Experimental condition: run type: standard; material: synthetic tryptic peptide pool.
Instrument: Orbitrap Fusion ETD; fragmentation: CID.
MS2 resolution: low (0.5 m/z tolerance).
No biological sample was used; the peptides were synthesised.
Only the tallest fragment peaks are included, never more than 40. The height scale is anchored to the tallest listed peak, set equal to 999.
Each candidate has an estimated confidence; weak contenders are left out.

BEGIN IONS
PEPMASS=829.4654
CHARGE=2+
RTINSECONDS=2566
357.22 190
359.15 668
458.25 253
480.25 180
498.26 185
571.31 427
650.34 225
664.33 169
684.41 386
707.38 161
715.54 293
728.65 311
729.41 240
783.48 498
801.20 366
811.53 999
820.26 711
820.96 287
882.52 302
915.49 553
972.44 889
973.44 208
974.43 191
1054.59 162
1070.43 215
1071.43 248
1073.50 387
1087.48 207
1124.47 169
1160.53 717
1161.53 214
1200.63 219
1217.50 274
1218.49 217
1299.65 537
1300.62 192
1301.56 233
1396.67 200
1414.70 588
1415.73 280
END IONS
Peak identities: y3 +LPK (357.22) | y8 (915.49) | y8++ (458.25) | y9 +G (972.44) | y10 +T (1073.50) | y11 +S (1160.53) | b5 (498.26) | b13 (1301.56) | b14 +L (1414.70) | b5-H2O (480.25) | b14-H2O (1396.67) | precursor-H2O++ (820.26) | y9 iso1 (973.44) | y11 iso1 (1161.53) | b14 iso1 (1415.73)
Suggested sequence: ALVTLSTGPTC[Carbamidomethyl]SILPK [0.90]
Molecular formula: C73H128N18O23S
Error: +2.5 ppm
Matched intensity: 42%
Precursor neutral mass: 1656.916 Da
Order taken from the database: A1-L5, P9-I13, P15-K16